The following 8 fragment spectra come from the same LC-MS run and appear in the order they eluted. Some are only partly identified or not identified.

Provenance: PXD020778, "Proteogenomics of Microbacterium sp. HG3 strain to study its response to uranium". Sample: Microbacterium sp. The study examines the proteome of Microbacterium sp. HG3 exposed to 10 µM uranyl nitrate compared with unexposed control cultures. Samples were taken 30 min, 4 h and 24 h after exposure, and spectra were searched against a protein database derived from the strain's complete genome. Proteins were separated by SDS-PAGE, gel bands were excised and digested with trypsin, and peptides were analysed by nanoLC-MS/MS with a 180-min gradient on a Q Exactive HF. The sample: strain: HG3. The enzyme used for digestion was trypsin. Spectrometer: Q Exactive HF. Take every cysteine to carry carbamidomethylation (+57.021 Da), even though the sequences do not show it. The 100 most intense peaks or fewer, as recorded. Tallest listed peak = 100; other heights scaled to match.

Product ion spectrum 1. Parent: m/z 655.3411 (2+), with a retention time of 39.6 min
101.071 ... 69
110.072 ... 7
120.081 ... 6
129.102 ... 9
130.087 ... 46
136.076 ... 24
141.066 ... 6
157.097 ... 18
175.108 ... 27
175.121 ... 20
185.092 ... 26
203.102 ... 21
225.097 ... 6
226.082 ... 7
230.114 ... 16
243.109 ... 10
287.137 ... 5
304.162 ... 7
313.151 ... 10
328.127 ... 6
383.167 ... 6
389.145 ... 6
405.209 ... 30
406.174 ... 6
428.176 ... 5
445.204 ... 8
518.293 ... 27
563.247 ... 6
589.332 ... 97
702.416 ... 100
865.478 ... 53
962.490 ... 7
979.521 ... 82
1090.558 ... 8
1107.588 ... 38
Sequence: TTQNYIALTER (prob. 99%)
Cleavages seen: 9 of 10
Fragment matches:
m/z 702.416: y6
m/z 589.332: y5
m/z 979.521: y8
m/z 101.071: imm(Q)
m/z 865.478: y7
m/z 1107.588: y9
m/z 405.209: y3
m/z 175.108: a2
m/z 518.293: y4
m/z 185.092: b2-H2O
m/z 136.076: imm(Y)
m/z 203.102: b2
m/z 175.121: y1
m/z 230.114: int. TQ
m/z 243.109: int. QN
m/z 313.151: b3-H2O
m/z 1090.558: y9-NH3
m/z 445.204: b4
m/z 962.490: y8-NH3
m/z 304.162: y2
m/z 406.174: int. QNY
m/z 428.176: b4-NH3
m/z 287.137: y2-NH3

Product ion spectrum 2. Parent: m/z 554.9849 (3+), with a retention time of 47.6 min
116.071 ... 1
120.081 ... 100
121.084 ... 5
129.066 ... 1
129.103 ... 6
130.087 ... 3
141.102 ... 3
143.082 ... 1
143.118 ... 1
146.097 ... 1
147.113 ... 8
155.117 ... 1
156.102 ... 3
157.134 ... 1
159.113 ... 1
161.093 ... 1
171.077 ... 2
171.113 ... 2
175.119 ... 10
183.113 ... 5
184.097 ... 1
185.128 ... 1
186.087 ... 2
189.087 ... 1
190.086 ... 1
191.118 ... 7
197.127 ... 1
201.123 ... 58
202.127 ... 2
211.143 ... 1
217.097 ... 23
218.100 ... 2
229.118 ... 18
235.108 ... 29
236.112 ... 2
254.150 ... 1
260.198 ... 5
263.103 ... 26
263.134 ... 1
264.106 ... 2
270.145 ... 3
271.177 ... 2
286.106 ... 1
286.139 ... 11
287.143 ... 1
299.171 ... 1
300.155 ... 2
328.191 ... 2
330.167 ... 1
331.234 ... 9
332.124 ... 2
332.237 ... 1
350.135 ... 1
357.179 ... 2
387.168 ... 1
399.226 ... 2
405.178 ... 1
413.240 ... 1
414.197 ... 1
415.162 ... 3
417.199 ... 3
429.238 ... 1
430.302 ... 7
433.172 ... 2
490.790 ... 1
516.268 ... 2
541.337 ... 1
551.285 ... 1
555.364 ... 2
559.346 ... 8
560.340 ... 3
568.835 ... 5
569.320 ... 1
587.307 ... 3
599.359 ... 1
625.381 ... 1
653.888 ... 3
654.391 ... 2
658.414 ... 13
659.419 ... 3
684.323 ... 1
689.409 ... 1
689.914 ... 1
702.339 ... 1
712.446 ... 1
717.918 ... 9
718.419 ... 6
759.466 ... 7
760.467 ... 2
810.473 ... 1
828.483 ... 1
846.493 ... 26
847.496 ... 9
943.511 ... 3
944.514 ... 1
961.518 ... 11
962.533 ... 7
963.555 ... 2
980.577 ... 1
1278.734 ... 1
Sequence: DLGAGLGVGGHLTALRR (prob. 90%)
Cleavages seen: 7 of 16
Fragment matches:
m/z 201.123: a2
m/z 229.118: b2
m/z 286.139: b3
m/z 175.119: y1
m/z 717.918: y15++
m/z 718.419: y15++ M+1
m/z 568.835: y11++
m/z 653.888: y13++
m/z 202.127: a2 M+1
m/z 186.087: int. GAG
m/z 654.391: y13++ M+1
m/z 963.555: y9-NH3
m/z 357.179: b4
m/z 980.577: y9
m/z 689.914: y14++ M+1
m/z 599.359: y5-NH3
m/z 689.409: y14++
m/z 414.197: b5
m/z 712.446: y6-NH3
m/z 625.381: y12++
m/z 490.790: y9++
m/z 299.171: int. LGAG
m/z 287.143: b3 M+1
Looks chimeric with: FDSTVEVALK [z=2] - y1 147.113, y2 260.198, b2 263.103, y3 331.234, b3 350.135, y4 430.302, y5 559.346, y6 658.414, y7 759.466, y8 846.493, y9 961.518

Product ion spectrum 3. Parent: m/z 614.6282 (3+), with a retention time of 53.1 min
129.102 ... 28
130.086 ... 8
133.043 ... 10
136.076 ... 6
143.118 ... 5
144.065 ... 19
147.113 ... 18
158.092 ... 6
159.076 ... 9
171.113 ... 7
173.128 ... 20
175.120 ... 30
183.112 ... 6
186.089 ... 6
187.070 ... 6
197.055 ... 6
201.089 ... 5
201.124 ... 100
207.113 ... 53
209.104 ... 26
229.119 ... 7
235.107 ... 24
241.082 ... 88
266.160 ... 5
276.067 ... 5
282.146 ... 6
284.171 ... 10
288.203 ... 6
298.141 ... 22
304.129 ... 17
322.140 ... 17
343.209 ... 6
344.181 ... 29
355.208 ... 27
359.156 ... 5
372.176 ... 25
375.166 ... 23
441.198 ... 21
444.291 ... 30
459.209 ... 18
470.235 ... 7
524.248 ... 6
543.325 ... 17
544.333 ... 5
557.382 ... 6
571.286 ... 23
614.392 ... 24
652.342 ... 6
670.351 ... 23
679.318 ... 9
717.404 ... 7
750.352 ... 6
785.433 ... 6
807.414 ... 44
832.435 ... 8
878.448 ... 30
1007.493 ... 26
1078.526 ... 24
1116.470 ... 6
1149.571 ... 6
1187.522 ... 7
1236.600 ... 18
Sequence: (+42.01)-TDISFSAAEAHVTDAHK (prob. 99%)
Cleavages seen: 15 of 16
Fragment matches:
m/z 201.124: int. IS
m/z 241.082: b2-H2O
m/z 207.113: int. SF-CO
m/z 807.414: y7
m/z 878.448: y8
m/z 344.181: a3
m/z 129.102: y1-H2O
m/z 355.208: y3
m/z 209.104: int. AH
m/z 1007.493: y9
m/z 372.176: b3
m/z 235.107: int. SF
m/z 1078.526: y10
m/z 670.351: y6
m/z 571.286: y5
m/z 441.198: b4-H2O
m/z 173.128: int. IS-CO
m/z 144.065: b1
m/z 1236.600: y12
m/z 147.113: y1
m/z 459.209: b4
m/z 304.129: int. SFS-H2O
m/z 322.140: int. SFS
m/z 284.171: y2
m/z 159.076: int. SA
m/z 130.086: y1-NH3
m/z 229.119: int. DI
m/z 470.235: y4
m/z 183.112: int. IS-H2O
m/z 1149.571: y11
m/z 652.342: y6-H2O
m/z 187.070: int. DA
m/z 266.160: y2-H2O
m/z 201.089: int. AE
m/z 359.156: int. SAAE

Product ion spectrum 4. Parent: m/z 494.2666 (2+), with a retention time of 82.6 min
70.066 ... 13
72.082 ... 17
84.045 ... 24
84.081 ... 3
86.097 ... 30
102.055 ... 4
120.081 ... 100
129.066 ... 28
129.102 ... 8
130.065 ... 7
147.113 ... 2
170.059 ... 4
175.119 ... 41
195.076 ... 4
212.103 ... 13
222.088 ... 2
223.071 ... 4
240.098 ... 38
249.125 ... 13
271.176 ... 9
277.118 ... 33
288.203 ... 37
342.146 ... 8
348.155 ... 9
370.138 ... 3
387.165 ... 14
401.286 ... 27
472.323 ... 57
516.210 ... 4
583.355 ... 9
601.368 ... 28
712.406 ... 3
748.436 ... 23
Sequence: (-17.03)-QQFEAILR (prob. 99%)
Cleavages seen: 6 of 7
Fragment matches:
m/z 120.081: imm(F)
m/z 472.323: y4
m/z 175.119: y1
m/z 240.098: b2
m/z 288.203: y2
m/z 277.118: int. FE
m/z 86.097: imm(L/I)
m/z 601.368: y5
m/z 401.286: y3
m/z 84.045: a1
m/z 748.436: y6
m/z 387.165: b3
m/z 212.103: a2
m/z 249.125: int. FE-CO
m/z 583.355: y5-H2O
m/z 271.176: y2-NH3
m/z 348.155: int. FEA
m/z 102.055: imm(E)
m/z 516.210: b4
m/z 223.071: b2-NH3
m/z 370.138: b3-NH3
m/z 222.088: b2-H2O

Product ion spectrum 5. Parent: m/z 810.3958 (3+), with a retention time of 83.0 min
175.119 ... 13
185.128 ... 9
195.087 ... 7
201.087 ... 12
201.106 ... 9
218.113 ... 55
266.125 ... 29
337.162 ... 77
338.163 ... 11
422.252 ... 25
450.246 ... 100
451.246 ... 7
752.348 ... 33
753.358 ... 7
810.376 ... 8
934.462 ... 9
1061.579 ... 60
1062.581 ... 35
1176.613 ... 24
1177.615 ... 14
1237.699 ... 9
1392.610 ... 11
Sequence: HGHGTYVGPM(+15.99)SLDPMVEALVFR (prob. 60%)
Fragment matches:
m/z 1061.579: y9
m/z 1062.581: y9 M+1
m/z 752.348: b7
m/z 1176.613: y10
m/z 1177.615: y10 M+1
m/z 175.119: y1
m/z 195.087: b2
m/z 753.358: b7 M+1

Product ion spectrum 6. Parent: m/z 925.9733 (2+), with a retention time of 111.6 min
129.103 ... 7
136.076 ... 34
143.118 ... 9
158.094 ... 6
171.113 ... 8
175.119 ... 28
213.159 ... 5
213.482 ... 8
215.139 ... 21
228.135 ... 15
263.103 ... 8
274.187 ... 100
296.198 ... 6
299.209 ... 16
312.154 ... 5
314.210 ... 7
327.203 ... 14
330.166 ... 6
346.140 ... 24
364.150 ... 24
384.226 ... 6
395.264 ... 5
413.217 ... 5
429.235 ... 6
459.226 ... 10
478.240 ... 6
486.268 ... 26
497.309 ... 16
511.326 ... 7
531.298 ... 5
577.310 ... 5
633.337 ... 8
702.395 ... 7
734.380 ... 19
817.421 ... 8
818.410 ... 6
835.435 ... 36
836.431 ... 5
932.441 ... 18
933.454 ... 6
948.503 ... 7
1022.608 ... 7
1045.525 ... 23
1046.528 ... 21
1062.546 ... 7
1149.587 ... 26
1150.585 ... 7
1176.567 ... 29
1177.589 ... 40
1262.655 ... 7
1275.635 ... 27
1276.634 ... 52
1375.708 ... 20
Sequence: FDTLVVMIDDTAGQLGR (prob. 99%)
Cleavages seen: 9 of 16
Fragment matches:
m/z 1176.567: y11
m/z 175.119: y1
m/z 1275.635: y12
m/z 364.150: b3
m/z 346.140: b3-H2O
m/z 1045.525: y10
m/z 1046.528: y10 M+1
m/z 932.441: y9
m/z 459.226: b4-H2O
m/z 263.103: b2
m/z 817.421: y8
m/z 314.210: int. TLV
m/z 702.395: y7
m/z 429.235: int. DTLV
m/z 296.198: int. TLV-H2O
m/z 330.166: int. DTL
m/z 158.094: y1-NH3
m/z 312.154: int. DTL-H2O
Looks chimeric with: AVGVGIIGAGNISDQYLSNLTTFPDVR [z=3] - b2 171.113, b3 228.135, y2 274.187, b4 327.203, b5 384.226, y4 486.268, b6 497.309, y5 633.337, y6 734.380, y7 835.435, y10 1149.587

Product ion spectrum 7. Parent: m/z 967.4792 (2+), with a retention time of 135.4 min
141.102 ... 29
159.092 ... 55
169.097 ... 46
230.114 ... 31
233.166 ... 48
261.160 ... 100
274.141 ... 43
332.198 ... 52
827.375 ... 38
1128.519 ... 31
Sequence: LFAFNTLTQAMESFWK (prob. 60%)
Fragment matches:
m/z 261.160: b2
m/z 159.092: imm(W)
m/z 332.198: b3
m/z 233.166: a2
m/z 827.375: y6
m/z 230.114: int. TQ

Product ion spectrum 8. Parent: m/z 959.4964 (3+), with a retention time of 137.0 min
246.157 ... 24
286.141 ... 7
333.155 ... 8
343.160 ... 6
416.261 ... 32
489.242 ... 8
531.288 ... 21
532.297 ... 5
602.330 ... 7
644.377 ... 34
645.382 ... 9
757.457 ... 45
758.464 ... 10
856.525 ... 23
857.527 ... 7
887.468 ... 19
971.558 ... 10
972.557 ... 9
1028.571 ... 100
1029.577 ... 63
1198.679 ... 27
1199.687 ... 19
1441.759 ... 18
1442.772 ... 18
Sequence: GVFGQIDAVLSGYQGGEGIGDVIIDAVAR (prob. 90%)
Cleavages seen: 13 of 28
Fragment matches:
m/z 1028.571: y10
m/z 1029.577: y10 M+1
m/z 757.457: y7
m/z 644.377: y6
m/z 416.261: y4
m/z 1198.679: y12
m/z 246.157: y2
m/z 856.525: y8
m/z 531.288: y5
m/z 1199.687: y12 M+1
m/z 887.468: b9
m/z 1441.759: y15
m/z 1442.772: y15 M+1
m/z 971.558: y9
m/z 758.464: y7 M+1
m/z 972.557: y9 M+1
m/z 645.382: y6 M+1
m/z 333.155: int. FGQ
m/z 489.242: b5
m/z 602.330: b6
m/z 286.141: int. DAV
m/z 857.527: y8 M+1
m/z 343.160: int. GIGD